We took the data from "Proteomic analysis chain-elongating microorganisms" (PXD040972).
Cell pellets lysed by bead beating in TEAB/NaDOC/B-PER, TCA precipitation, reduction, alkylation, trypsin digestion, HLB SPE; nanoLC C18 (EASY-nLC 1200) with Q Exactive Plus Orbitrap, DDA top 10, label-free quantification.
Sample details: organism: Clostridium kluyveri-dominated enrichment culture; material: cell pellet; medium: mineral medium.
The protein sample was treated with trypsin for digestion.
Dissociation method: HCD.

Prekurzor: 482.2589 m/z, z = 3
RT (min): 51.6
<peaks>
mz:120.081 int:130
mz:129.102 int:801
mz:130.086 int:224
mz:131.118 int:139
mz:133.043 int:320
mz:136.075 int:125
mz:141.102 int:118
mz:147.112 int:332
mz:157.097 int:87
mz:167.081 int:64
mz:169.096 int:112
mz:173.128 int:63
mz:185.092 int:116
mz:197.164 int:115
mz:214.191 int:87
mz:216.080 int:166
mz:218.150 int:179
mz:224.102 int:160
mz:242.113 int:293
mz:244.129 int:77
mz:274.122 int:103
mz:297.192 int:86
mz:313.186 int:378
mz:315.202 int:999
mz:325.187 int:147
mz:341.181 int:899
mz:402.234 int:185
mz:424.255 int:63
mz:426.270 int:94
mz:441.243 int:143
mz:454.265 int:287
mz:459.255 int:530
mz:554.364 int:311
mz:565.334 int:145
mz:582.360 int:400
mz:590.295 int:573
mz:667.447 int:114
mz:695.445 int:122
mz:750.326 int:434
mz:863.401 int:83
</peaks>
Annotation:
| m/z | ion |
|---|---|
| 129.10 | y1-H2O+ |
| 130.09 | y1-NH3+ |
| 133.04 | imm C(cam) |
| 141.10 | internal PA-CO |
| 147.11 | y1+ |
| 157.10 | internal GV |
| 167.08 | internal PS-H2O |
| 169.10 | internal PA |
| 185.09 | internal PS |
| 214.19 | a2+ |
| 218.15 | y2+ |
| 224.10 | internal PSG-H2O |
| 242.11 | internal PSG |
| 244.13 | internal SGV |
| 274.12 | internal LC(cam) |
| 297.19 | y3-H2O+ |
| 315.20 | y3+ |
| 341.18 | internal PSGV |
| 402.23 | y4+ |
| 426.27 | b4+ |
| 441.24 | y5-H2O+ |
| 454.27 | internal PSGVL |
| 459.26 | y5+ |
| 554.36 | a6+ |
| 565.33 | b6-NH3+ |
| 582.36 | b6+ |
| 590.30 | y6+ |
| 667.45 | a7+ |
| 695.45 | b7+ |
| 750.33 | y7+ |
Sequence: KIPSGVLC(cam)MGSPAK
Match confidence: 99%
Modifications: carbamidomethylation on C8 | Elemental formula: C62H109N17O18S2 | Calculated mass: 1443.7578 Da | Backbone bonds with an ion: 9 of 13 | Precursor neutral mass: 1443.755 Da | Residues the ladder does not order: K1-S4, G5-V6